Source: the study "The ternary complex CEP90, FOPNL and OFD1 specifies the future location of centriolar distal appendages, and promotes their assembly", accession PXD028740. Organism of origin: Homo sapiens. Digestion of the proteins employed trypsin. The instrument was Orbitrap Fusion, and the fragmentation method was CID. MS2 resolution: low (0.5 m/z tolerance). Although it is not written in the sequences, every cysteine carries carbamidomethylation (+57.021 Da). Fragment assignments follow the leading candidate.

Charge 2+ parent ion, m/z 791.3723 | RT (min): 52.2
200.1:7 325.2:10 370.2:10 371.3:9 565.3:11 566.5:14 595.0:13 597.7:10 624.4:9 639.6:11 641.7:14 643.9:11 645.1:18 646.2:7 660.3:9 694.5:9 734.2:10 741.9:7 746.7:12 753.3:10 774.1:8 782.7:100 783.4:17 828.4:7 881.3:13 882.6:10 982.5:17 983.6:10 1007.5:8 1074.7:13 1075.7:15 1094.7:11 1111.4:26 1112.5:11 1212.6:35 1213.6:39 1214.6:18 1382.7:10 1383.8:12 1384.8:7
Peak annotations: {"y6": 566.5, "y8": 881.3, "y9": 982.5, "y10": 1111.4, "y11": 1212.6, "y13": 1382.7, "b2": 200.1, "b4": 370.2, "precursor-H2O²⁺": 782.7, "y9 iso1": 983.6, "y10 iso1": 1112.5}
Rank 1: QAGITETEWTSGSSK
How sure: highly likely
Next best: none
Modifications: none
Chemical formula: C66H104N18O27
Theoretical neutral mass: 1580.7318 Da
Precursor mass error: -1.1 ppm
Bonds covered: 6 of 14
Organism: Homo sapiens
Peptide ends: one end was not made by the enzyme
Residues the ladder does not order: Q1-A2, G3-I4, E8-W9, T10-K15